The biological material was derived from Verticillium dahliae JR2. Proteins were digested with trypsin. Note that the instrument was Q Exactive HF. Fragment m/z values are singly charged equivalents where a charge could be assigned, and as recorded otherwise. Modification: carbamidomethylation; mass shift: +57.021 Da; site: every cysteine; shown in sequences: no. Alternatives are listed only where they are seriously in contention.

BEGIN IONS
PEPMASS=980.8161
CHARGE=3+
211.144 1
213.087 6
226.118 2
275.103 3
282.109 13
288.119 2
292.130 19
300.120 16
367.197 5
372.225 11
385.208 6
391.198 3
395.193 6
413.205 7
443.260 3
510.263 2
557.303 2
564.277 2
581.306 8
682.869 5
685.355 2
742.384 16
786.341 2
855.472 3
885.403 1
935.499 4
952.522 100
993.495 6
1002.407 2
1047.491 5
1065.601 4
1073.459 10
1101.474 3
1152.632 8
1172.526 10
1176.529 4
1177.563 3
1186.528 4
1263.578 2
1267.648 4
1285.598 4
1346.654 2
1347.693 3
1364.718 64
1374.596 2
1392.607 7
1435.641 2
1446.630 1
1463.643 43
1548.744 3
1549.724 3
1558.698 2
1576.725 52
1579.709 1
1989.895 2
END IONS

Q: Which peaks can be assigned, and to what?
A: 372.23 = y3, 443.26 = y4, 557.30 = y5, 685.36 = y6, 742.38 = y7, 855.47 = y8, 952.52 = y9, 1065.60 = y10, 1152.63 = y11, 1364.72 = y13, 682.87 = y13²⁺, 292.13 = b2, 391.20 = b3, 1047.49 = b9, 1176.53 = b10, 1263.58 = b11, 1392.61 = b12, 1463.64 = b13, 1576.73 = b14, 935.50 = y9-NH3, 1347.69 = y13-NH3, 275.10 = b2-NH3, 1374.60 = b12-H2O, 1446.63 = b13-NH3, 1435.64 = a13, 211.14 = IP internal, 213.09 = PD internal, 226.12 = PQ internal, 282.11 = PDS-H2O internal, 288.12 = SEA internal, 300.12 = PDS internal, 413.21 = IPDS internal, 581.31 = PIGQNA internal

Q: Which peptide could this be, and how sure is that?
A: YQVGFDSHLESEAIPDSLPIGQNAPQK (0.99)

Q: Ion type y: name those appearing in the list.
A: y3, y4, y5, y6, y7, y8, y9, y10, y11 and y13.